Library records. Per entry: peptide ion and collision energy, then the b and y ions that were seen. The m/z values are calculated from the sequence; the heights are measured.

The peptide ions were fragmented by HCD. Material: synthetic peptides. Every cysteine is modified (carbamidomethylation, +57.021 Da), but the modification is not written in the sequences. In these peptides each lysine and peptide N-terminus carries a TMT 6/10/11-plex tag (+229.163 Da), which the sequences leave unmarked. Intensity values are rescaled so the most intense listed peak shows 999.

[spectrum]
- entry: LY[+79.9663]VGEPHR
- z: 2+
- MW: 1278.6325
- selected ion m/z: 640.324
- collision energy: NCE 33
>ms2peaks
409.231   999 y3
871.416   719 b5
175.119   609 y1
1105.528   170 b7
343.254   130 b1
586.284   100 b2
742.374   100 b4
937.393   100 y7
595.295   80 y5
553.268   70 b7++
685.352   70 b3
538.273   60 y4
694.363   50 y6
312.178   20 y2
968.469   20 b6

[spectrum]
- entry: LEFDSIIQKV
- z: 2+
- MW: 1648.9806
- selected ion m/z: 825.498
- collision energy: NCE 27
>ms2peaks
766.958   999 b9++
734.392   839 b4
916.603   749 y6
472.297   420 b2
343.254   320 b1
603.403   270 y3
716.487   260 y4
934.508   230 b6
1178.698   220 y8
475.344   200 y2
1307.741   180 y9
1175.651   150 b8
1047.592   140 b7
619.365   130 b3
821.424   120 b5
1031.630   110 y7
829.571   90 y5

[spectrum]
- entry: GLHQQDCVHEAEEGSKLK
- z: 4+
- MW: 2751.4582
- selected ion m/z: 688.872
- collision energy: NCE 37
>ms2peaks
724.922   999 y9++
660.400   889 y8++
793.452   889 b5
534.758   549 b7++
529.303   480 y10+++
454.743   470 b6++
537.335   410 b3
652.822   370 b9++
624.882   310 y7++
717.343   310 b10++
376.276   270 y1
495.839   270 y5++
560.361   240 y6++
400.276   190 b2
908.479   190 b6
923.001   180 y12++
397.230   170 b5++
1167.578   170 b8
333.200   160 b4++
489.360   130 y2
665.393   110 b4
752.862   100 b11++
584.293   90 b8++
842.985   90 y11++
1068.509   90 b7